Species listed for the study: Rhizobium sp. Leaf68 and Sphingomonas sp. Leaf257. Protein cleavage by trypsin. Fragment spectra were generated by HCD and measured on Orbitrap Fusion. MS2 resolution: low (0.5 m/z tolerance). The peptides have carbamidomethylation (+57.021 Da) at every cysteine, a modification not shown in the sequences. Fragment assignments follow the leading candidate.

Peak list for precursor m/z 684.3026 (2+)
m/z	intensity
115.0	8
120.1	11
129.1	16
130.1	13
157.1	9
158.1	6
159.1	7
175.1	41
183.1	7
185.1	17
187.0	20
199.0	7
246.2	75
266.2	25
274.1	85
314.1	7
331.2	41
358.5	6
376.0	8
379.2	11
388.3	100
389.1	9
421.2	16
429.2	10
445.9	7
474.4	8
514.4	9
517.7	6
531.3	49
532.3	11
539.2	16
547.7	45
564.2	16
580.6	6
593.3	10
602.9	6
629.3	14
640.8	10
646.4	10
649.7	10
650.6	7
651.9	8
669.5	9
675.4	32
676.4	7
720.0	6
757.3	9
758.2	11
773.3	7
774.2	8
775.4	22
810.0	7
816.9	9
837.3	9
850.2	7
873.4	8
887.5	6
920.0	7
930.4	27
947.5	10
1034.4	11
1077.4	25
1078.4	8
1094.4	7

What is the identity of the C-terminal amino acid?
R (arginine).

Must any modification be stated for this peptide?
Nope.

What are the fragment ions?
175.1 = y1 +R; 331.2 = y2 +R; 531.3 = y4 +AE; 646.4 = y5 +D; 775.4 = y6 +E; 388.3 = y6^2+; 445.9 = y7^2+ +D; 947.5 = y8 +G; 474.4 = y8^2+; 1094.4 = y9 +F; 547.7 = y9^2+; 640.8 = y10^2+ +W; 274.1 = b2 +SW; 421.2 = b3 +F; 593.3 = b5 +GD; 837.3 = b7 +ED; 157.1 = y1-H2O; 314.1 = y2-NH3; 629.3 = y5-NH3; 757.3 = y6-H2O; 873.4 = y7-NH3; 930.4 = y8-NH3; 1077.4 = y9-NH3; 246.2 = a2; 675.4 = parent-H2O^2+; 120.1 = F immonium; 159.1 = W immonium; 532.3 = y4 isotope; 1078.4 = y9-NH3 isotope

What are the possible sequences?
SWFGDEDAERR 99%

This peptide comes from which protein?
DUF2171 domain-containing protein (N4G62_07690, A0ABU5LPN5, Sphingomonas sanguinis), residues 205 to 215.

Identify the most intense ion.
It is y6^2+ at m/z 388.3: the last 6 residues (EDAERR), charge 2+.

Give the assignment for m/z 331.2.
m/z 331.2 is labelled y2, which refers to the last 2 residues (RR), charge 1+.